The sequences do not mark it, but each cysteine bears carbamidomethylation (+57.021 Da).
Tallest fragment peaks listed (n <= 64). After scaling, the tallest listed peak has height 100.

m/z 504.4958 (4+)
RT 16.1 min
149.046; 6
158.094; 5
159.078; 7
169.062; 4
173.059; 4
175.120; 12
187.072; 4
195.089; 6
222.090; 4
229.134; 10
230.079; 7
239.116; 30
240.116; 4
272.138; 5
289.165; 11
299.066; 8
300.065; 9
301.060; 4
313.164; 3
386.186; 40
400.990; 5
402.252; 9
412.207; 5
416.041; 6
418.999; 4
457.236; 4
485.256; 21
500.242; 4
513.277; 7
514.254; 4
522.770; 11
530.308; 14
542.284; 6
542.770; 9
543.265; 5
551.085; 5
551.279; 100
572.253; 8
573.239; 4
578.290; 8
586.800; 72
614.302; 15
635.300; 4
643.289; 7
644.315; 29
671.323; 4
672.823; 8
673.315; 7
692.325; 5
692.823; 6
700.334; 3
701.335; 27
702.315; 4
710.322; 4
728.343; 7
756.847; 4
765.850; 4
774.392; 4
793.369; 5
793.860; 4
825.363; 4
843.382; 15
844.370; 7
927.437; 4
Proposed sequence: THFVEGGDAGNREDQINR, 0.99
Modifications: none | Formula: C82H127N29O31 | Calculated monoisotopic mass: 2013.9253 Da | Bonds covered: 14 of 17 | Protein match: Large ribosomal subunit protein uL30 (RPL7, P18124) | Observed mass: 2013.954 Da | Order taken from the database: T1-H2, N11-R12, E13-D14
Peaks accounted for: 158.094 = y1-NH3, 159.078 = int(EG-CO), 169.062 = int(EG-H2O), 173.059 = int(GD), 175.120 = y1, 187.072 = int(EG), 230.079 = int(GGD), 239.116 = b2, 240.116 = b2 iso1, 272.138 = y2-NH3, 289.165 = y2, 386.186 = b3, 402.252 = y3, 457.236 = y7-NH3 2+, 485.256 = b4, 500.242 = p-NH3 4+, 513.277 = y4-NH3, 514.254 = y8-NH3 2+, 522.770 = y8 2+, 530.308 = y4, 542.770 = y9-NH3 2+, 551.279 = y9 2+, 578.290 = y10-NH3 2+, 586.800 = y10 2+, 614.302 = b5, 635.300 = y11-H2O 2+, 644.315 = y11 2+, 671.323 = b6, 672.823 = y12 2+, 692.325 = y13-H2O 2+, 692.823 = y13-NH3 2+, 701.335 = y13 2+, 710.322 = b7-H2O, 728.343 = b7, 756.847 = y14-H2O 2+, 765.850 = y14 2+, 774.392 = y6, 825.363 = b8-H2O, 843.382 = b8

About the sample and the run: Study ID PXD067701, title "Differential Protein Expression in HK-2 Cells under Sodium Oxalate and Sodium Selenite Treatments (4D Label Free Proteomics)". The sample was obtained from Homo sapiens. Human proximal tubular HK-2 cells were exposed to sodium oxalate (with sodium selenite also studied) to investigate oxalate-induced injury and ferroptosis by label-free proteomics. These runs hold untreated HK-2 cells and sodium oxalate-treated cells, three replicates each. Recorded for this sample: strain: HK-2; material: cells. Proteolysis: trypsin. The mass spectrometer used was Q Exactive, with HCD as the fragmentation method.